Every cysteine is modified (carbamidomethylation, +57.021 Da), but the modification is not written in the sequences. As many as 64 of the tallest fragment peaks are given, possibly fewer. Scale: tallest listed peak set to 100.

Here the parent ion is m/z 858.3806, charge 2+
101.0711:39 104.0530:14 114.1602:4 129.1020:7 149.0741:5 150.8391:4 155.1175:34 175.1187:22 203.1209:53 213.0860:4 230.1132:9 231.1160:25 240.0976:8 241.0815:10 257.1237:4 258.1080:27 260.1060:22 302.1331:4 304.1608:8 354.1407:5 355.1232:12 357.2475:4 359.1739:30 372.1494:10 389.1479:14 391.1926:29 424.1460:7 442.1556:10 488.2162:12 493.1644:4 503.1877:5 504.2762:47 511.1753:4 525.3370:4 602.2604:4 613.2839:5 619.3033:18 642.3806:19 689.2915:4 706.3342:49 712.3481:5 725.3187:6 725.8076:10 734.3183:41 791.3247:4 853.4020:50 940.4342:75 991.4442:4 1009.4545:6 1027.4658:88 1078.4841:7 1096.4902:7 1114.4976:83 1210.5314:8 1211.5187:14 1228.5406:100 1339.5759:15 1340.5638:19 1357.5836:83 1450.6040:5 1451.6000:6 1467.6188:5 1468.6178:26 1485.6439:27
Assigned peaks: 101.0711: immonium Q; 104.0530: immonium M; 175.1187: y1; 203.1209: a2; 230.1132: internal QE-CO; 231.1160: b2; 240.0976: internal QE-H2O; 258.1080: internal QE; 260.1060: internal MQ; 304.1608: y2; 354.1407: internal QEN-H2O; 359.1739: b3; 372.1494: internal QEN; 389.1479: internal MQE; 391.1926: y3; 488.2162: b4; 503.1877: internal MQEN; 504.2762: y4; 602.2604: b5; 619.3033: y5; 689.2915: b6; 706.3342: y6; 734.3183: y13-H2O^2; 853.4020: y7; 940.4342: y8; 1009.4545: y9-H2O; 1027.4658: y9; 1096.4902: y10-H2O; 1114.4976: y10; 1210.5314: y11-H2O; 1211.5187: y11-NH3; 1228.5406: y11; 1339.5759: y12-H2O; 1340.5638: y12-NH3; 1357.5836: y12; 1467.6188: y13-H2O; 1468.6178: y13-NH3; 1485.6439: y13
Rank 1: VMQENSSSFSDLSER - secure
Mods: none
Calculated monoisotopic mass: 1714.7468 Da
Share of listed intensity explained: 85%
Source protein: Myopalladin (MYPN, Q86TC9)
Protein positions: 191-205
Organism: Homo sapiens
Precursor neutral mass: 1714.747 Da

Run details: The specimen is from Homo sapiens. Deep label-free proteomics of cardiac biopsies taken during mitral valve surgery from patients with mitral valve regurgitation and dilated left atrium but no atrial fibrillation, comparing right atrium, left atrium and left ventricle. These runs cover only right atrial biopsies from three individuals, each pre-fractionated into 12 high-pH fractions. Experimental condition: material: right atrium biopsy; clinical group: mitral valve regurgitation; fraction: 9. The proteins had been digested by trypsin. MS/MS on Q Exactive, fragmentation by HCD.